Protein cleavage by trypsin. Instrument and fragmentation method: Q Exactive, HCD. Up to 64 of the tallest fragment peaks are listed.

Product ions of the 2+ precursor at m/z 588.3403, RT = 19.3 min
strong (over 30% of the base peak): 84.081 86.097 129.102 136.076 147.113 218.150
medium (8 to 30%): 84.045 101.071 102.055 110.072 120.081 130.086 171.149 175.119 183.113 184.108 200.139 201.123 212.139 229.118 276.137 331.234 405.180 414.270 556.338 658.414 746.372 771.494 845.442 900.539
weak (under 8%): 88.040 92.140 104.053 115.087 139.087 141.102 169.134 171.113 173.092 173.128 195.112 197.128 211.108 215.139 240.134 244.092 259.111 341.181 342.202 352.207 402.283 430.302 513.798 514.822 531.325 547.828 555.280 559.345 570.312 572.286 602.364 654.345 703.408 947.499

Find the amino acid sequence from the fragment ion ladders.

A precursor at m/z 588.3403 with charge 2+ means a neutral mass of 1174.666 Da.

y series, C-terminal end first, starting from the mass of water plus a proton (19.018):
y1 147.113: +128.095 = K
y2 218.150: +71.037 = A
y3 331.234: +113.084 = L/I
y4 430.302: +99.068 = V
y5 559.345: +129.043 = E
y6 658.414: +99.069 = V
y7 771.494: +113.080 = L/I
y8 900.539: +129.045 = E
Delta mass, final y ion to intact peptide (MH+): 275.13 = possibly F + Q, or K + M(+15.99)

Here is the b series, read from the N-terminus and starting from a proton (1.007):
b2 276.137: +275.130 = possibly F + Q, or K + M(+15.99)
b3 405.180: +129.043 = E
b? 746.372: +341.192 = an open gap
b? 845.442: +99.070 = V
Step from the final b ion to the whole peptide (MH+ - H2O): 312.22 = a gap consistent with R + R

From these steps alone: [275.130 Da]ELVEVLAK. Read L as L or I.

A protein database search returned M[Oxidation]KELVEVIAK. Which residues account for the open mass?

M[Oxidation]K weighs 275.130, for the gap of 275.130.
Its calculated mass is 1174.663 Da, and the precursor gives 1174.666.

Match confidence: 99%
Assigned peaks:
84.05  imm. E-H2O
84.08  imm. K-NH3
86.10  imm. L/I
102.06  imm. E
104.05  imm. M
129.10  y1-H2O
130.09  y1-NH3
147.11  y1
200.14  y2-H2O
201.12  y2-NH3
212.14  b2-CH4SO
218.15  y2
259.11  b2-NH3
276.14  b2
331.23  y3
341.18  b3-CH4SO
342.20  internal ELV
405.18  b3
430.30  y4
514.82  y9++
556.34  precursor-CH4SO++
559.35  y5
658.41  y6
746.37  b6
771.49  y7
845.44  b7
900.54  y8